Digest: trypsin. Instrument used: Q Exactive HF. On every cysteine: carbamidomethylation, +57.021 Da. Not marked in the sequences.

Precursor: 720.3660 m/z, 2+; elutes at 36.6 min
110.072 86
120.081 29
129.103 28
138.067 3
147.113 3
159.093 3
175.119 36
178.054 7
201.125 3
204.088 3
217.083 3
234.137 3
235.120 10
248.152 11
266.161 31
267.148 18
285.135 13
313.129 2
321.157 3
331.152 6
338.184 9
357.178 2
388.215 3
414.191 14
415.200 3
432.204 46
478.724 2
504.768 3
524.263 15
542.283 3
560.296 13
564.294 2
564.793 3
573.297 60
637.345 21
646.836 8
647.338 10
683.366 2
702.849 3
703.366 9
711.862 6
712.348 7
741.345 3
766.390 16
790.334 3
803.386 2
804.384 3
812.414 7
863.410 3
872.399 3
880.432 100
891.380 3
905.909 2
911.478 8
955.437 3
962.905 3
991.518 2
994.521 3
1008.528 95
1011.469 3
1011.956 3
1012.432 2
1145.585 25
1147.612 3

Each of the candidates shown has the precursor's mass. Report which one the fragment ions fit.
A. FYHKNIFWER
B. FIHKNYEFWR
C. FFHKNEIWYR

Selected: C, FFHKNEIWYR.

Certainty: firm
Peak labels:
- y1, 175.119
- y2, 338.184
- y3, 524.263
- y4, 637.345
- y5, 766.390
- y6, 880.432
- y7, 1008.528
- y7++, 504.768
- y8, 1145.585
- y8++, 573.297
- y9++, 646.836
- b3, 432.204
- b4, 560.296
- b6, 803.386
- y2-NH3, 321.157
- y6-NH3, 863.410
- y8-H2O++, 564.294
- b3-H2O, 414.191
- b4-H2O, 542.283
- a2, 267.148
- internal-HK, 266.161
- internal-FH, 285.135
- internal-NEI, 357.178
- Imm-H, 110.072
- Imm-F, 120.081
- Imm-W, 159.093
- y9++ isotope, 647.338